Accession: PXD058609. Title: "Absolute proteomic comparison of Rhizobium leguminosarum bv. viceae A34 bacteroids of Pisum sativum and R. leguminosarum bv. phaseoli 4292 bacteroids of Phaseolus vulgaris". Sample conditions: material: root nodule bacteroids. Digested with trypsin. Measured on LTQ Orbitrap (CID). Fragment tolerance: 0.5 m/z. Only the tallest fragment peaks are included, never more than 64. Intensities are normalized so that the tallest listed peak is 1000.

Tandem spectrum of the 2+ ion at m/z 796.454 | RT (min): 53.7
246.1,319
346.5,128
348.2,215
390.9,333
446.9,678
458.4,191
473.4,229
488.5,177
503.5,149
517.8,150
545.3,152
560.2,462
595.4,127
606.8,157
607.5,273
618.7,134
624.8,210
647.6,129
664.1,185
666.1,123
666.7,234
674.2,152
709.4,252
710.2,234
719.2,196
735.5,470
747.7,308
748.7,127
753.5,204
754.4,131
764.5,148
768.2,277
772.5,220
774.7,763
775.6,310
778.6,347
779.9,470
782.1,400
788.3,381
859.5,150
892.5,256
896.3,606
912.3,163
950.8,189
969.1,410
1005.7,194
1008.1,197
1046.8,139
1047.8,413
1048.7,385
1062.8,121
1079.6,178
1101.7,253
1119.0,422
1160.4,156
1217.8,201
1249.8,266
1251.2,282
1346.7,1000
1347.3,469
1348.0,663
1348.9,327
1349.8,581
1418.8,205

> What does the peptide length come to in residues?
It has 14 residues.

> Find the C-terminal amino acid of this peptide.
The residue is arginine (R).

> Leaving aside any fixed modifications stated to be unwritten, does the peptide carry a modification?
None to report.

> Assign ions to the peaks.
y2 +AR (246.1); y8 (950.8); y9 +P (1047.8); y10 +A (1119.0); y12 +ET (1348.9); b5 (545.3); b8 +PHI (892.5); b8++ (446.9); b9 +L (1005.7); b9++ (503.5); b11 +IV (1217.8); b12 +E (1346.7); b12++ (674.2); y10++ or b10++ (560.2); b10-NH3 or y10-NH3 (1101.7)

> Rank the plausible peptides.
SRETAPHILIVEAR
Estimated confidence: near certain
Could also be: none close

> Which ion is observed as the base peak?
The ion b12 accounts for m/z 1346.7: the first 12 residues (SRETAPHILIVE), charge 1+.

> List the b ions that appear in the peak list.
b5, b8, b9, b11 and b12.

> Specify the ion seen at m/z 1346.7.
Peak at m/z 1346.7, assigned b12: the first 12 residues (SRETAPHILIVE), charge 1+.

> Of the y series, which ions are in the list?
y2, y8, y9, y10 and y12.